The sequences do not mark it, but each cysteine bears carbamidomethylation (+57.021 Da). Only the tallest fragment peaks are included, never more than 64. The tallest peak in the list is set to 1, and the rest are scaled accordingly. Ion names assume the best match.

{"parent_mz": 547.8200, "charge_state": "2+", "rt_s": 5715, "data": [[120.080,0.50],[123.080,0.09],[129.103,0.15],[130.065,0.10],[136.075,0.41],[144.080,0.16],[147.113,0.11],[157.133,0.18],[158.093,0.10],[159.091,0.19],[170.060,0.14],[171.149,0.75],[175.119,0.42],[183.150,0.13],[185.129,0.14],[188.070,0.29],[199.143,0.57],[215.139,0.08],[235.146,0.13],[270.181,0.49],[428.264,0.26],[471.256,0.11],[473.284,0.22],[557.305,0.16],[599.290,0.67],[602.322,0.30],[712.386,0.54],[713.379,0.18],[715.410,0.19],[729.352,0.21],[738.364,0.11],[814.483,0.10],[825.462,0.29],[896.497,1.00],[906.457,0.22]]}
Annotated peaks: 175.119 = y1; 599.290 = y5; 825.462 = y7; 896.497 = y8; 199.143 = b2; 270.181 = b3; 158.093 = y1-17; 171.149 = a2; 157.133 = AL-28 internal; 185.129 = AL internal; 120.080 = imm. F; 136.075 = imm. Y
Peptide: VVALLGFGYR
Estimated confidence: 0.99
Modified residues: none
Elemental formula: C53H83N13O12
Precursor error: -2.7 ppm
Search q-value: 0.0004

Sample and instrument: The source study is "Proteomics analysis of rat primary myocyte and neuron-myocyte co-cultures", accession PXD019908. The sample material stems from Rattus norvegicus. Recorded for this sample: material: neonatal cardiomyocyte and sympathetic neuron co-culture cells; treatment: co-culture with sympathetic stellate neurons. The protease used was trypsin. Recorded on Q Exactive.